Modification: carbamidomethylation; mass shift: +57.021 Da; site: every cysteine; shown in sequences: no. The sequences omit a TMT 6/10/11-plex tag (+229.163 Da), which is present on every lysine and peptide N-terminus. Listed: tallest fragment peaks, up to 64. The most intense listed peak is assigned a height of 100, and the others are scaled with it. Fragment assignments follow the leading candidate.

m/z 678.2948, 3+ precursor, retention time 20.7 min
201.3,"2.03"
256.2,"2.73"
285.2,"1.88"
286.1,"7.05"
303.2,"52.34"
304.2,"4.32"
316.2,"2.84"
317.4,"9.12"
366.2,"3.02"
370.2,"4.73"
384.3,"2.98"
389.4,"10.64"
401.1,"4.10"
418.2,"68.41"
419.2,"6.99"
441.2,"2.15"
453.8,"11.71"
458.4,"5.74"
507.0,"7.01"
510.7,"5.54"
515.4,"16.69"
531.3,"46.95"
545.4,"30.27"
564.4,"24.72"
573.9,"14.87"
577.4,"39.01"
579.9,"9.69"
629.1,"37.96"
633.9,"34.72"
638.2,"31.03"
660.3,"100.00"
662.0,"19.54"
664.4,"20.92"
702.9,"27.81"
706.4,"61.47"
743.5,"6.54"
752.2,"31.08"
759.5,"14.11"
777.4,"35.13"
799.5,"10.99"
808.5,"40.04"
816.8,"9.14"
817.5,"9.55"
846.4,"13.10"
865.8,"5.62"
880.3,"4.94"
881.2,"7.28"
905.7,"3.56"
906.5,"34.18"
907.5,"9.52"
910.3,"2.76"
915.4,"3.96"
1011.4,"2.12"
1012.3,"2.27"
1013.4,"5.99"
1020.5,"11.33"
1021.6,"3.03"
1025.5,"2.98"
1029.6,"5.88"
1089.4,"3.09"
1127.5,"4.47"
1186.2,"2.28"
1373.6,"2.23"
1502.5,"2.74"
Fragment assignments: 285.2 [y2-H2O], 286.1 [y2-NH3], 303.2 [y2], 317.4 [b1], 389.4 [b5 2+], 418.2 [y3], 419.2 [y3 13C], 453.8 [b6 2+], 458.4 [y8-H3PO4 2+], 510.7 [b7 2+], 515.4 [y9-H3PO4 2+], 531.3 [y4], 545.4 [b8-H3PO4 2+], 564.4 [y9 2+], 573.9 [b9-H3PO4 2+], 577.4 [b3], 579.9 [y10-H3PO4 2+], 629.1 [y10 2+], 638.2 [b10-H3PO4 2+], 660.3 [y5], 664.4 [y11 2+], 702.9 [b11-H3PO4 2+], 706.4 [b4], 752.2 [b11 2+], 759.5 [b12-H3PO4 2+ or b5-H2O], 777.4 [b5], 799.5 [b12-H2O 2+], 808.5 [b12 2+], 816.8 [b13-H3PO4 2+], 846.4 [y7], 906.5 [b6], 907.5 [b6 13C], 915.4 [y8-H3PO4], 1013.4 [y8], 1020.5 [b7], 1021.6 [b7 13C], 1029.6 [y9-H3PO4], 1089.4 [b8-H3PO4], 1127.5 [y9], 1373.6 [b10], 1502.5 [b11]
First choice: SPYEAENS[Phospho]GEELDQR
Assignment confidence: 0.99
Competing matches: none
Modifications: phosphorylation on S8
Elemental formula: C78[13C]4H127N21[15N]O36P
Calculated mass: 2031.8625 Da
Precursor error: +0.0 ppm
Bond coverage: 11 of 14
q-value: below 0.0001
Protein match: Myoneurin (MYNN, Q9NPC7)
Protein positions: 282-296
Residues the ladder does not order: P2-Y3, G9-E10, Q14-R15

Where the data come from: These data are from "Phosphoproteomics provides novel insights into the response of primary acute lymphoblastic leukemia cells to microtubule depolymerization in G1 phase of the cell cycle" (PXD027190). The sample comes from Homo sapiens. Conditions of this sample: strain: ALL-5 primary acute lymphoblastic leukemia cells; material: cells (G1 phase, elutriated); health: acute lymphoblastic leukemia; medium: Iscove's Modified Dulbecco's Medium with supplements; extract: phosphopeptide enriched (TiO2 and Fe-NTA). Enzymatic digestion was performed using trypsin. MS/MS acquired on Orbitrap Fusion Lumos. Low-resolution MS/MS; allow 0.5 m/z on fragment masses.